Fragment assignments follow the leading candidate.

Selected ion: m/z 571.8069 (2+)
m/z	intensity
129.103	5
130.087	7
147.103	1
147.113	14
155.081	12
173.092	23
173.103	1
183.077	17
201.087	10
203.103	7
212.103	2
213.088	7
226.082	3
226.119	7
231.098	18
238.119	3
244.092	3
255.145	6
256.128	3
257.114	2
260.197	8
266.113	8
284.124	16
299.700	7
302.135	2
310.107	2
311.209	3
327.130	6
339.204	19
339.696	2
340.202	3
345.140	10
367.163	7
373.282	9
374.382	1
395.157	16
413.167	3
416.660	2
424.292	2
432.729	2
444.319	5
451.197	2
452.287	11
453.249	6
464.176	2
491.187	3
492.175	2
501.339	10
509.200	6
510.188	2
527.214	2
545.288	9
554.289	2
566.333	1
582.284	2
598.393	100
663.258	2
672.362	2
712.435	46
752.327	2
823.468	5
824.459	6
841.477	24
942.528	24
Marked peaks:
| m/z | ion |
|---|---|
| 147.113 | y1 |
| 260.197 | y2 |
| 373.282 | y3 |
| 444.319 | y4 |
| 501.339 | y5 |
| 598.393 | y6 |
| 299.700 | y6++ |
| 712.435 | y7 |
| 841.477 | y8 |
| 942.528 | y9 |
| 201.087 | b2 |
| 302.135 | b3 |
| 129.103 | y1-H2O |
| 130.087 | y1-NH3 |
| 823.468 | y8-H2O |
| 824.459 | y8-NH3 |
| 183.077 | b2-H2O |
| 284.124 | b3-H2O |
| 413.167 | b4-H2O |
| 527.214 | b5-H2O |
| 752.327 | b8-H2O |
| 173.092 | a2 |
| 155.081 | PG internal |
| 203.103 | TE-CO internal |
| 212.103 | NP internal |
| 213.088 | TE-H2O internal |
| 226.082 | EN-H2O internal |
| 226.119 | PGA internal |
| 231.098 | TE internal |
| 244.092 | EN internal |
| 327.130 | TEN-H2O internal |
| 339.204 | PGAL internal |
| 345.140 | TEN internal |
| 452.287 | PGALI internal |
Peptide matches: {"EATENPGALIK": "99%"}
Modified residues: none; Chemical formula: C49H83N13O18; Calculated monoisotopic mass: 1141.5979 Da; Precursor mass error: +1.2 ppm; Explained intensity: 81%; Source protein: Ribulose-phosphate 3-epimerase (RPE, Q96AT9); Position in protein: 96-106; Precursor neutral mass: 1141.599 Da; Order taken from the database: E1-A2

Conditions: The sample material stems from Homo sapiens. Fragmentation was done with HCD.